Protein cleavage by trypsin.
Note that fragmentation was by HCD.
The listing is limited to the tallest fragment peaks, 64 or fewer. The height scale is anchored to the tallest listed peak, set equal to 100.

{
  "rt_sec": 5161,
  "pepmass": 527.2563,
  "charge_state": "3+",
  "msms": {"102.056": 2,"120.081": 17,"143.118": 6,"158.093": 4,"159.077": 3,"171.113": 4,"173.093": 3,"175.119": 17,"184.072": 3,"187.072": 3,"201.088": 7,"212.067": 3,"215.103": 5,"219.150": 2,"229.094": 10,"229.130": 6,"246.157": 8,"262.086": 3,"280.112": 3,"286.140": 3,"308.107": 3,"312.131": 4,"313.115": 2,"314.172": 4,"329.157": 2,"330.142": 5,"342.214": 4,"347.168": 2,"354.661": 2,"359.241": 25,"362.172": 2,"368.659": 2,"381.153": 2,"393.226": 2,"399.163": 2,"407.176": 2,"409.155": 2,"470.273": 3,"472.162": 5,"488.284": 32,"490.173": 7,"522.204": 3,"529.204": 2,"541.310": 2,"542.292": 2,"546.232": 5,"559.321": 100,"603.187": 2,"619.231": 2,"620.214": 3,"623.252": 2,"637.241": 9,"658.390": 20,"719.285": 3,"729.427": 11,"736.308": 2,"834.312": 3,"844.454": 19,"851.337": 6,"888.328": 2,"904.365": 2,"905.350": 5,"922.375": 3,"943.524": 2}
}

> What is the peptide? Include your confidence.
NNTC(cam)FVDAVAELAR [almost certain]

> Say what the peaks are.
102.06	imm(E)
120.08	imm(F)
143.12	int. AV-CO
158.09	y1-NH3
159.08	int. DA-CO
171.11	int. AV
173.09	int. AE-CO
175.12	y1
187.07	int. DA
201.09	int. AE
212.07	b2-NH3
215.10	int. VD
229.09	b2
229.13	y2-NH3
246.16	y2
262.09	int. TC(cam)
280.11	int. C(cam)F-CO
286.14	int. VDA
308.11	int. C(cam)F
312.13	b3-H2O
313.12	b3-NH3
314.17	int. AEL
330.14	b3
342.21	y3-NH3
359.24	y3
362.17	int. FVD
407.18	int. C(cam)FV
409.16	int. TC(cam)F
470.27	y4-H2O
472.16	b4-H2O
488.28	y4
490.17	b4
522.20	int. C(cam)FVD
541.31	y5-H2O
542.29	y5-NH3
559.32	y5
619.23	b5-H2O
620.21	b5-NH3
637.24	b5
658.39	y6
719.29	b6-NH3
729.43	y7
736.31	b6
834.31	b7-NH3
844.45	y8
851.34	b7
904.37	b8-H2O
905.35	b8-NH3
922.38	b8
943.52	y9

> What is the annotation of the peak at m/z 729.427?
m/z 729.427, ion y7, the last 7 residues (AVAELAR), charge 1+.

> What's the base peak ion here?
The ion y5 gives the peak at m/z 559.321; it corresponds to the last 5 residues (AELAR), charge 1+.

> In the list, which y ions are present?
y1, y2, y3, y4, y5, y6, y7, y8 and y9.